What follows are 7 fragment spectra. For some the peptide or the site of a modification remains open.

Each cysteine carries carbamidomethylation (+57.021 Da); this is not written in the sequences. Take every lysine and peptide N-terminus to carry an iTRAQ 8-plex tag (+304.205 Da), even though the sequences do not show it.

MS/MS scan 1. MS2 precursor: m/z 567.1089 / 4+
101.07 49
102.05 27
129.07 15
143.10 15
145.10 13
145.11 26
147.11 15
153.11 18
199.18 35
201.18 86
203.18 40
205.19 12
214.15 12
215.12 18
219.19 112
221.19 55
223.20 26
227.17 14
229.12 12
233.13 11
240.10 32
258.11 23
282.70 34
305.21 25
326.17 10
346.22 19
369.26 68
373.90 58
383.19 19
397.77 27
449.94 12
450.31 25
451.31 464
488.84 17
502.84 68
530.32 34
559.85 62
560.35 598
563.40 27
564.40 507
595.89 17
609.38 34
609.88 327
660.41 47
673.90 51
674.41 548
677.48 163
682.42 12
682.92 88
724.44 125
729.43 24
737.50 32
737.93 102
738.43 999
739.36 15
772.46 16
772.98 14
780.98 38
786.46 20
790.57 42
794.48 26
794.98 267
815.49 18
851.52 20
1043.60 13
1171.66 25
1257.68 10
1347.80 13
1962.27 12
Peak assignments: 451.31 y1+ +K; 564.40 y2+ +L; 282.70 y2++; 677.48 y3+ +L; 790.57 y4+ +L; 737.50 b1+ +K; 369.26 b1++; 397.77 b2++ +G; 502.84 b4++ +PL; 560.35 b5++ +D; 609.88 b6++ +V; 1347.80 b7+ +E; 674.41 b7++; 738.43 b8++ +Q; 794.98 b9++ +L; 851.52 b10++ +L; 729.43 b8-H2O++; 786.46 b9-NH3++; 199.18 internal LL-CO; 227.17 internal LL; 229.12 internal LD; 240.10 internal EQ-H2O; 258.11 internal EQ; 326.17 internal PLD; 383.19 internal GPLD; 101.07 imm. Q; 102.05 imm. E; 305.21 cleaved tag
Ranking:
* KGPLDVEQLLLK (near certain, 99%)
Chemical formula: C83[13C]21H181N24[15N]3O27
Matched intensity: 76%
Observed mass: 2264.406 Da

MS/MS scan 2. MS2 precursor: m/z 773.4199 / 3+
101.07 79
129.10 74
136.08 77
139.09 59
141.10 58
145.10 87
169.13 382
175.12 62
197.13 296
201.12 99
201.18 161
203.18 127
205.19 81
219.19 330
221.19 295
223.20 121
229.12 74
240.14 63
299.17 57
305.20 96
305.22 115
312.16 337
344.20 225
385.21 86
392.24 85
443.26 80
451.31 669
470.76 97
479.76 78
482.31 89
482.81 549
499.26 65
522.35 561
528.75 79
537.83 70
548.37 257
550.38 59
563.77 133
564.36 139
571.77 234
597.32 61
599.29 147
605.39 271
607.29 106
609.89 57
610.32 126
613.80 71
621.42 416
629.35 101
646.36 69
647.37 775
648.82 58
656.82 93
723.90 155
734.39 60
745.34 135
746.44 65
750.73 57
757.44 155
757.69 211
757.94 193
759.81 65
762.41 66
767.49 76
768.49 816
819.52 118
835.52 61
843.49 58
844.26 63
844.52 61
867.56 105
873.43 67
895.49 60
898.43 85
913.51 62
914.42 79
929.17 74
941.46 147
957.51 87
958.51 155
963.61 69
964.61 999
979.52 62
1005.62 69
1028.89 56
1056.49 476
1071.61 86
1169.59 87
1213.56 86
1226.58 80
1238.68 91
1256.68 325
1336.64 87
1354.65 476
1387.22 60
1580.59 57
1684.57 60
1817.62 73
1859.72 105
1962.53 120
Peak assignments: 451.31 y1+ +K; 522.35 y2+ +A; 621.42 y3+ +V; 768.49 y4+ +F; 867.56 y5+ +V; 964.61 y6+ +P; 482.81 y6++; 392.24 b1+ +S; 745.34 b4+ +SS[+79.9663]V; 941.46 b6+ +PV; 1056.49 b7+ +D; 1354.65 b10+ +LGQ; 647.37 b4-H3PO4+; 843.49 b6-H3PO4+; 958.51 b7-H3PO4+; 1071.61 b8-H3PO4+; 1256.68 b10-H3PO4+; 1336.64 b10-H2O+; 169.13 internal VP-CO; 197.13 internal VP; 201.12 internal DL-CO; 229.12 internal DL; 299.17 internal LGQ; 312.16 internal PVD; 344.20 internal PVF; 385.21 internal VDLG; 443.26 internal PVFV; 610.32 internal PVDLGQ; 101.07 imm. Q; 305.22 cleaved tag
Ranking:
* SSS[+79.9663]VPVDLGQPVFVAK (likely, 75%)
* SS[+79.9663]SVPVDLGQPVFVAK (long shot, 25%)
These differ only in where the modification sits.
Observed mass: 2317.238 Da

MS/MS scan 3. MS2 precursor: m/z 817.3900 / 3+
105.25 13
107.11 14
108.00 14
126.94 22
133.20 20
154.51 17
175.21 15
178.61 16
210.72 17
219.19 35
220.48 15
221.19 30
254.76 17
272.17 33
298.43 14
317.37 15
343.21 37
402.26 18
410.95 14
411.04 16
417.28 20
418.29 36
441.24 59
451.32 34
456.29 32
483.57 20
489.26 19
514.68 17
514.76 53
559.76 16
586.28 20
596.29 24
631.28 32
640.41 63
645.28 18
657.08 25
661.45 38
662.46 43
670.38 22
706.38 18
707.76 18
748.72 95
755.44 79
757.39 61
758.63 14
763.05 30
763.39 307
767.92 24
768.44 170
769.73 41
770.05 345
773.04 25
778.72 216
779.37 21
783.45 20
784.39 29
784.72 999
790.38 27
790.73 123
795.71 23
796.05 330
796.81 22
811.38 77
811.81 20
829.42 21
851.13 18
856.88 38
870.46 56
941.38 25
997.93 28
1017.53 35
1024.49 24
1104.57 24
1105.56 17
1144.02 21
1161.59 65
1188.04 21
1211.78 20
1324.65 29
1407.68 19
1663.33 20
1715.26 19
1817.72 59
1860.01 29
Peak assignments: 272.17 y2+ +PR; 343.21 y3+ +A; 456.29 y4+ +L; 640.41 y6+ +AL; 755.44 y7+ +D; 870.46 y8+ +D; 1017.53 y9+ +F; 1104.57 y10+ +S; 1161.59 y11+ +G; 1324.65 y12+ +Y; 645.28 b7++; 941.38 b13++; 997.93 b14++ +L; 1407.68 y13-CH4SO+; 441.24 b5-H3PO4++; 514.76 b6-H3PO4++; 596.29 b7-H3PO4++; 856.88 b12-H3PO4++; 784.72 prec-H3PO4+++; 796.05 prec-CH4SO+++; 811.38 prec-H2O+++
Ranking:
* YRSTS[+79.9663]M[+15.9949]YGSFDDALLAPR (toss-up, 60%)
* YRS[+79.9663]TSM[+15.9949]YGSFDDALLAPR (long shot, 25%)
* YRST[+79.9663]SM[+15.9949]YGSFDDALLAPR (long shot, 15%)
These differ only in where the modification sits.
Observed mass: 2449.148 Da

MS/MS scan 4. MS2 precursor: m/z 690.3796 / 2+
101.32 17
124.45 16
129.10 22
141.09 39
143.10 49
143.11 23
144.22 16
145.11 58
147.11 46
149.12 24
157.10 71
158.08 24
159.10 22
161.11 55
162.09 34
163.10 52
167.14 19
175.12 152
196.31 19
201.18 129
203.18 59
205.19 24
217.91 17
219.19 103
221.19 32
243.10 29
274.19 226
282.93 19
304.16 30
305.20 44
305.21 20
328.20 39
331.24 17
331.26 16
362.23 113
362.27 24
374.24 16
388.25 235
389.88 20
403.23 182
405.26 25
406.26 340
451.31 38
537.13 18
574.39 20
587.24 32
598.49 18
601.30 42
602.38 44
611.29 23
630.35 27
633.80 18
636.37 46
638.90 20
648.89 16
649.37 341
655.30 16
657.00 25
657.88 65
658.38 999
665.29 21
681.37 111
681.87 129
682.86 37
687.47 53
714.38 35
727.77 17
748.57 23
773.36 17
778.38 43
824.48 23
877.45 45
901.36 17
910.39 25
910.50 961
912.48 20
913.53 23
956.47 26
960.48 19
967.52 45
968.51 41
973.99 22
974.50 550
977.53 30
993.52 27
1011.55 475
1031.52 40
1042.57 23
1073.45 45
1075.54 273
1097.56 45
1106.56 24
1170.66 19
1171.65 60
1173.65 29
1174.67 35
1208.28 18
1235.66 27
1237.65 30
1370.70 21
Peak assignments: 175.12 y1+ +R; 274.19 y2+ +V; 403.23 y3+ +E; 665.29 y5+ +M[+15.9949]D; 778.38 y6+ +I; 877.45 y7+ +V; 974.50 y8+ +P; 406.26 b1+ +T; 602.38 b3+ +PV; 977.53 b6+ +IM[+15.9949]D; 1106.56 b7+ +E; 601.30 y5-CH4SO+; 714.38 y6-CH4SO+; 910.50 y8-CH4SO+; 913.53 b6-CH4SO+; 1042.57 b7-CH4SO+; 574.39 a3+; 658.38 prec-CH4SO++; 681.37 prec-H2O++; 305.21 cleaved tag; 681.87 prec-H2O++ M+1
Ranking:
* TPVIM[+15.9949]DEVR (near certain, 99%)
Chemical formula: C52[13C]7H102N15[15N]O19S
Matched intensity: 51%
Observed mass: 1378.745 Da

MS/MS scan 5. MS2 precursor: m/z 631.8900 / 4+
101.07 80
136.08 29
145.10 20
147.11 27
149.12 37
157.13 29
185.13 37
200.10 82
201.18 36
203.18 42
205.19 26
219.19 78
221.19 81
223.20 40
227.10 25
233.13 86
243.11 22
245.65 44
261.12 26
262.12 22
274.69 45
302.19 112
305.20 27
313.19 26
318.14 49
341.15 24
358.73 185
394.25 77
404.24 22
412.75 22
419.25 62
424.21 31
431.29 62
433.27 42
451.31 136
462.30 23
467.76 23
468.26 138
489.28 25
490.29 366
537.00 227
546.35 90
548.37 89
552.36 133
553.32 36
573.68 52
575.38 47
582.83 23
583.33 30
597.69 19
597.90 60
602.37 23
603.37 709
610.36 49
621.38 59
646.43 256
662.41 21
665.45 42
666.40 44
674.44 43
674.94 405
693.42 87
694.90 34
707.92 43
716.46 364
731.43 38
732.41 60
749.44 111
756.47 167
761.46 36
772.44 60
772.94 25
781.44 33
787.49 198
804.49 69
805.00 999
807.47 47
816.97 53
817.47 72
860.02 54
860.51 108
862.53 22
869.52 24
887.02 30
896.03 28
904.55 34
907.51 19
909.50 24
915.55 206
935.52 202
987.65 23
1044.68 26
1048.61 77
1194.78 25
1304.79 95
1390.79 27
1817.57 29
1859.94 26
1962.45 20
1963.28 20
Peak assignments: 451.31 y1+ +K; 552.36 y2+ +T; 665.45 y3+ +I; 1194.78 y5+ +PK; 597.90 y5++; 646.43 y6++ +P; 431.29 y6+++; 674.94 y7++ +G; 756.47 y8++ +Y; 805.00 y9++ +P; 537.00 y9+++; 904.55 y11++ +AQ; 419.25 b1+ +N; 490.29 b2+ +A; 603.37 b3+ +I; 716.46 b4+ +I; 787.49 b5+ +A; 915.55 b6+ +Q; 860.02 y10-H2O++; 860.51 y10-NH3++; 896.03 y11-NH3++; 462.30 a2+; 575.38 a3+; 157.13 internal AI-CO; 185.13 internal AI; 200.10 internal AQ; 233.13 internal PY-CO; 261.12 internal PY; 313.19 internal IAQ; 318.14 internal PYG; 101.07 imm. Q; 136.08 imm. Y
Ranking:
* NAIIAQPYGPPKITK picked at isotope +1 (near certain, 99%)
Chemical formula: C96[13C]21H195N28[15N]3O29
Matched intensity: 61%
Observed mass: 2523.531 Da (M+1 peak)

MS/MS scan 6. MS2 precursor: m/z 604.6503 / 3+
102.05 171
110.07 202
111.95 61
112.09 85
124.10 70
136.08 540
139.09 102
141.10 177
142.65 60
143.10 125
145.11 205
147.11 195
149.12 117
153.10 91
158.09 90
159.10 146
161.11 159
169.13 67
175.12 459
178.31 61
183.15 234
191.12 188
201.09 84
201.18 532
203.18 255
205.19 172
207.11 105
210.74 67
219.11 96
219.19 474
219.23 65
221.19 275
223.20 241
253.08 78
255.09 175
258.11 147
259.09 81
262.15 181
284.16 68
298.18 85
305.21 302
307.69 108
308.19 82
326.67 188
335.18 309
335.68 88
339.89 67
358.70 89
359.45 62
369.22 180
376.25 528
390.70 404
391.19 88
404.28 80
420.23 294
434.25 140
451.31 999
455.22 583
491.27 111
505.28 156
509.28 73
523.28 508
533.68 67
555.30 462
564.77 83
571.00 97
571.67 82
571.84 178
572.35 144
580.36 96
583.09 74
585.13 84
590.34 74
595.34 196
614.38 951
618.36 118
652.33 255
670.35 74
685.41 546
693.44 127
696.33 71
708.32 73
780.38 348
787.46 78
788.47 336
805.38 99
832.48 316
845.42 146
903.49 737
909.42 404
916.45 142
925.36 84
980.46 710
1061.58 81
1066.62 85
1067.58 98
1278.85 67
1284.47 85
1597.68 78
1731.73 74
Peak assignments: 451.31 y1+ +K; 614.38 y2+ +Y; 307.69 y2++; 685.41 y3+ +A; 832.48 y4+ +F; 376.25 b1+ +A; 523.28 b2+ +M[+15.9949]; 652.33 b3+ +E; 780.38 b4+ +Q; 909.42 b5+ +E; 980.46 b6+ +A; 845.42 b5-CH4SO+; 102.05 imm. E; 136.08 imm. Y; 305.21 cleaved tag; 308.19 y2++ M+1
Ranking:
* AM[+15.9949]EQEAFAYK (near certain, 99%)
Chemical formula: C67[13C]14H126N18[15N]2O24S
Matched intensity: 34%
Observed mass: 1810.929 Da

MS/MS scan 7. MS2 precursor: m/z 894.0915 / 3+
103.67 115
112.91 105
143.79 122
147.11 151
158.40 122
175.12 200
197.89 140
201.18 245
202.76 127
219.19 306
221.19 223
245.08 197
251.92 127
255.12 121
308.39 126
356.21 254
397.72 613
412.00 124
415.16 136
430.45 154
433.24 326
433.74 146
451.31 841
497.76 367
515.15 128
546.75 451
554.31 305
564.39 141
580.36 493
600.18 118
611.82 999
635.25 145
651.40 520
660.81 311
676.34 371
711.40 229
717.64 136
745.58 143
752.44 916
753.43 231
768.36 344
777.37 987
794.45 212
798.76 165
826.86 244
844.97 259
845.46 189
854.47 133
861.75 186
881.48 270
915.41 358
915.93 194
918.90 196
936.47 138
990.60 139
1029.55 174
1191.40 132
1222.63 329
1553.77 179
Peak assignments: 451.31 y1+ +K; 580.36 y2+ +E; 651.40 y3+ +A; 752.44 y4+ +T; 881.48 y5+ +E; 711.40 b3+ +RSY; 356.21 b3++; 546.75 b6++ +T[+79.9663]AE; 660.81 b8++ +LD; 794.45 b4-H3PO4+; 397.72 b4-H3PO4++; 433.24 b5-H3PO4++; 497.76 b6-H3PO4++; 554.31 b7-H3PO4++; 1222.63 b8-H3PO4+; 611.82 b8-H3PO4++; 676.34 b9-H3PO4++; 777.37 b11-H3PO4++; 915.41 b13-H3PO4++; 433.74 b5-H3PO4++ M+1; 753.43 y4+ M+1
Ranking:
* RSYT[+79.9663]AELDESDFETAEK picked at isotope +1 (near certain, 98%)
Chemical formula: C98[13C]14H176N27[15N]2O44P
Matched intensity: 60%
Observed mass: 2679.253 Da (M+1 peak)

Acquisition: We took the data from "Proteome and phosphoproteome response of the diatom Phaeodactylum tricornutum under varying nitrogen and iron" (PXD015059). The biological source of the sample is Phaeodactylum tricornutum. The experiment used LTQ Orbitrap Velos as its mass spectrometer.